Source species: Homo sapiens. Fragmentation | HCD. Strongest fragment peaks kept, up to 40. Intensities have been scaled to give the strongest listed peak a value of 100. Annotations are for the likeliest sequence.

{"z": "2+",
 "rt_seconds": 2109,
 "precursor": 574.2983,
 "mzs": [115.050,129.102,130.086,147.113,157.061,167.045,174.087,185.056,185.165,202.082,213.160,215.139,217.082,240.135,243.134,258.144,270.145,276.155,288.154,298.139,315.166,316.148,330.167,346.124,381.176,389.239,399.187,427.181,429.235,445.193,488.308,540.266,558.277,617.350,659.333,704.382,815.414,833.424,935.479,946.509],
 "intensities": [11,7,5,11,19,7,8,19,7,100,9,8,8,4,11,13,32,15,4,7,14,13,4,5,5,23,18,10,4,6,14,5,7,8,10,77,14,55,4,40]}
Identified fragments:
129.102 → y1-18
130.086 → y1-17
147.113 → y1
174.087 → a2
185.056 → b2-17
185.165 → internal VL-28
202.082 → b2
213.160 → internal VL
215.139 → internal LE-28
217.082 → internal ES
243.134 → internal LE
258.144 → y2-18
276.155 → y2
298.139 → b3-17
315.166 → b3
316.148 → internal SQ(+0.98)V
330.167 → internal LES
346.124 → internal ESQ(+0.98)
389.239 → y3
427.181 → b4-17
429.235 → internal SQ(+0.98)VL
445.193 → internal ESQ(+0.98)V
488.308 → y4
617.350 → y5
704.382 → y6
815.414 → y7-18
833.424 → y7
946.509 → y8
Sequence: SNLESQ(+0.98)VLEK - 99%
Modifications: deamidation on Q6 | Formula: C48H82N12O20 | Error: +4.5 ppm | Intensity explained: 80% | Precursor neutral mass: 1146.582 Da